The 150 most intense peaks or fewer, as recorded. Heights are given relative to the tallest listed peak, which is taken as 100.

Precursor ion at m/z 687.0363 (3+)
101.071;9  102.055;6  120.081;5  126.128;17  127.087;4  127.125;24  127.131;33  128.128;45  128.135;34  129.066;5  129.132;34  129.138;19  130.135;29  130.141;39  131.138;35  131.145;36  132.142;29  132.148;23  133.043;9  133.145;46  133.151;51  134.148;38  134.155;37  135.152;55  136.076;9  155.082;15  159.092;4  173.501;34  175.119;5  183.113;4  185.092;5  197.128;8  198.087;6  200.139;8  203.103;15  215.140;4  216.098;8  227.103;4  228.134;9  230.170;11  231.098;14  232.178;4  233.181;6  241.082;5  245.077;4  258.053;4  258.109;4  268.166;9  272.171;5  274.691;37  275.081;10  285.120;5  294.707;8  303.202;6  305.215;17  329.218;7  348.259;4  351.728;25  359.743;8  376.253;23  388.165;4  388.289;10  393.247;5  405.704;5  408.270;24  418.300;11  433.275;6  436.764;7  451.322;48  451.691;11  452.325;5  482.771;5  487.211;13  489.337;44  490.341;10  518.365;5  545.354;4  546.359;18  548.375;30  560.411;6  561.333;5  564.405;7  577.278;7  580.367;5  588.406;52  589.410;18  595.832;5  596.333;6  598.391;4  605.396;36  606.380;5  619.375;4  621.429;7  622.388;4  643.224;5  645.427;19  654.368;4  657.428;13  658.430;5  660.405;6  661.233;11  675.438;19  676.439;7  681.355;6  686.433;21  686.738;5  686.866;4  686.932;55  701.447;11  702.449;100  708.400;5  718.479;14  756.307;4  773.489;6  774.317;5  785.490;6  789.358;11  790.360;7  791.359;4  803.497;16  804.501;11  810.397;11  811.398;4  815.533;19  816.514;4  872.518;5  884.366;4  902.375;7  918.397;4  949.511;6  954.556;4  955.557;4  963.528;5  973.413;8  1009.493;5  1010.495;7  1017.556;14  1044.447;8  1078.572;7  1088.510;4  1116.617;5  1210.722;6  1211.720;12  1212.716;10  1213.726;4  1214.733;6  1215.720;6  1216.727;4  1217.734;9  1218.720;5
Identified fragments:
451.32,y1
548.38,y2
274.69,y2++
605.40,y3
303.20,y3++
702.45,y4
351.73,y4++
231.10,b2
661.23,b6
774.32,b7
902.38,b8
973.41,b9
1044.45,b10
643.22,b6-H2O
756.31,b7-H2O
884.37,b8-H2O
203.10,a2
681.36,parent-NH3+++
101.07,Imm-Q
102.06,Imm-E
305.22,cleaved tag
126.13,tag reporter
127.13,tag reporter
127.13,tag reporter
128.13,tag reporter
128.14,tag reporter
129.13,tag reporter
129.14,tag reporter
130.14,tag reporter
130.14,tag reporter
131.14,tag reporter
131.15,tag reporter
132.14,tag reporter
132.15,tag reporter
133.15,tag reporter
133.15,tag reporter
134.15,tag reporter
134.16,tag reporter
135.15,tag reporter
452.33,y1 iso1
Peptide call: TEEDEGLQAALTVPGPK(+304.21) (98%)
Modified residues: a TMTpro tag on K17
Chemical formula: C83[13C]7H148N20[15N]2O32
Calculated mass: 2058.0806 Da
Precursor mass error: +3.2 ppm
Explained intensity: 51%
Order not shown by the fragments: T1-E2, E3-G6, L11-V13

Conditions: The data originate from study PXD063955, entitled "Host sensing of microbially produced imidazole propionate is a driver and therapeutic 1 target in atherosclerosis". The sample originates from Mus musculus. The enzyme used for digestion was trypsin. Fragmentation by HCD; spectra measured on Orbitrap Fusion.